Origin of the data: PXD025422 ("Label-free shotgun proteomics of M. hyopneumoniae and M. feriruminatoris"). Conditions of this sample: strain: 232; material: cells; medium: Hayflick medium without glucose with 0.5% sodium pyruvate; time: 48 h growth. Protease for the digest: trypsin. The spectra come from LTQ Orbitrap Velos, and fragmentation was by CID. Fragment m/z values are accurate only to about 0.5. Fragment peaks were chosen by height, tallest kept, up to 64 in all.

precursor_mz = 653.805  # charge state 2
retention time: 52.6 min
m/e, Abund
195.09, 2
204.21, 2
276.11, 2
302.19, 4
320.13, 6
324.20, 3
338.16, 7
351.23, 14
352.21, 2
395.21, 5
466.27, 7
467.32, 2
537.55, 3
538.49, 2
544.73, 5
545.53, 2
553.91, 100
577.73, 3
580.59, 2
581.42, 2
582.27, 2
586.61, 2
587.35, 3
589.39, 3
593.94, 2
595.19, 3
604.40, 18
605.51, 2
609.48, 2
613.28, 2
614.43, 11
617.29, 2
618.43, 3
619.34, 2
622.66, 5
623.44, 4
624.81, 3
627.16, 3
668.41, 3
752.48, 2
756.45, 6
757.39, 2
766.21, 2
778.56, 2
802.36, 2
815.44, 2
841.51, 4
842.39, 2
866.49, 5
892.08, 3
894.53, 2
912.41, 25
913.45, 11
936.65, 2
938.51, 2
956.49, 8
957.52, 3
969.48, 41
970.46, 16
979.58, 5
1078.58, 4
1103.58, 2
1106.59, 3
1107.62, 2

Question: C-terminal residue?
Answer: Lysine, i.e. K.

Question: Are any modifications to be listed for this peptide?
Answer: Modifications to report: none.

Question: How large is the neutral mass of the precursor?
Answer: That works out to 1305.595 Da: (m/z − 1.00728) × 2.

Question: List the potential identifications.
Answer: {"VTHGPFSDDFGK": "confident"}

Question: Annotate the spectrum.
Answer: y2 = 204.21; b3 = 338.16; y3 = 351.23; y3 13C = 352.21; b4 = 395.21; y4 = 466.27; y4 13C = 467.32; y10 2+ = 553.91; y5 = 581.42; y11 2+ = 604.40; y6 = 668.41; b8 = 841.51; b8 13C = 842.39; y8 = 912.41; y8 13C = 913.45; b9 = 956.49; b9 13C = 957.52; y9 = 969.48; y9 13C = 970.46; b10 = 1103.58; y10 = 1106.59; y10 13C = 1107.62

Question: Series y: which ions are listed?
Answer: y2, y3, y4, y5, y6, y8, y9, y10 and y11.

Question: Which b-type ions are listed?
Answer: b3, b4, b8, b9 and b10.